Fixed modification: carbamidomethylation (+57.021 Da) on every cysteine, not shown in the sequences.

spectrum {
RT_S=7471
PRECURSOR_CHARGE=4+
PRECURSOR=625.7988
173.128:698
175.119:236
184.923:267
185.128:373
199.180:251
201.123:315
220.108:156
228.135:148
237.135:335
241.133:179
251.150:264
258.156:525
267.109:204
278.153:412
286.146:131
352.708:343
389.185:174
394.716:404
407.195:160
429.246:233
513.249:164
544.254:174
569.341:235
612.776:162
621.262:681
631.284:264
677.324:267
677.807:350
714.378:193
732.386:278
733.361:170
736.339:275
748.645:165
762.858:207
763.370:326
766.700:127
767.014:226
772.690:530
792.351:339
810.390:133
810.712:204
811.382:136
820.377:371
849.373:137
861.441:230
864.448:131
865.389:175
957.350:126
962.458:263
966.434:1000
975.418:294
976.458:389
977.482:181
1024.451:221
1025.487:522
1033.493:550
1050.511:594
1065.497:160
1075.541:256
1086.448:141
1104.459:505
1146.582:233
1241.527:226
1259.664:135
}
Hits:
1. ALIRDYEDGILHENETSHEMK	very strong, 99%
Molecular formula: C106H166N30O38S; Matched intensity: 43%; Cleavages seen: 14 of 20; Residues the ladder does not order: I3-D5, Y6-E7, N14-T16, M20-K21
Ion assignments:
| m/z | ion |
|---|---|
| 278.15 | y_2 |
| 407.20 | y_3 |
| 544.25 | y_4 |
| 631.28 | y_5 |
| 975.42 | y_8 |
| 1104.46 | y_9 |
| 1241.53 | y_10 |
| 621.26 | y_10++ |
| 677.81 | y_11++ |
| 762.86 | y_13++ |
| 820.38 | y_14++ |
| 966.43 | y_16++ |
| 772.69 | y_19+++ |
| 810.39 | y_20+++ |
| 185.13 | b_2 |
| 569.34 | b_5 |
| 861.44 | b_7 |
| 1033.49 | b_9 |
| 1146.58 | b_10 |
| 1259.66 | b_11 |
| 389.19 | y_3-H2O |
| 1086.45 | y_9-H2O |
| 251.15 | internal LH |
| 267.11 | internal HE |

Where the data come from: organism=Homo sapiens. Digestion of the proteins employed trypsin. The peptide ions were fragmented by HCD.